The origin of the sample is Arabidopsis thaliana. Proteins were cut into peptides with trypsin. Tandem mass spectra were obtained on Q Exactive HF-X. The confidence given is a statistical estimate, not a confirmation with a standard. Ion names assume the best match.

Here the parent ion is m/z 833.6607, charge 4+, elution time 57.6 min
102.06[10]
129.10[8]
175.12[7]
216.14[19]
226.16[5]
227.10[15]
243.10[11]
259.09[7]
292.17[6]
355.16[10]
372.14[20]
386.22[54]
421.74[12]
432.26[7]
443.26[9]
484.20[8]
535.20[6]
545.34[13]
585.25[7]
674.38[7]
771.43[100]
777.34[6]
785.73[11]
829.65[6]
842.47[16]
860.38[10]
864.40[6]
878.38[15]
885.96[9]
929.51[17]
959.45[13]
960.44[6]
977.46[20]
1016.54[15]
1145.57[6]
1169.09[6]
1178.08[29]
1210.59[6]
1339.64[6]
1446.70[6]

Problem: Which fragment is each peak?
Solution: {"y1": 175.12, "y3": 432.26, "y4": 545.34, "y5": 674.38, "y6": 771.43, "y6^2": 386.22, "y7": 842.47, "y7^2": 421.74, "y8": 929.51, "y9": 1016.54, "y10": 1145.57, "y13": 1446.70, "y16^2": 885.96, "y21^2": 1178.08, "y21^3": 785.73, "b2": 243.10, "b3": 372.14, "b4": 535.20, "b6": 777.34, "b7": 878.38, "b8": 977.46, "y21-18^2": 1169.09, "b7-18": 860.38, "b8-18": 959.45, "b8-17": 960.44, "internal PK": 226.16, "internal PE": 227.10, "internal EE": 259.09, "internal YK": 292.17, "internal PEQ": 355.16, "internal KNTV": 443.26, "internal PEQE": 484.20, "internal PEQET": 585.25, "immonium E": 102.06}

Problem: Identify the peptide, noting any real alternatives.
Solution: [Acetyl]-AEEYKNTVPEQETPKVATEESSAPEIKER
Chance of being right: 0.99

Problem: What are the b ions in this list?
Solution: b2, b3, b4, b6, b7 and b8.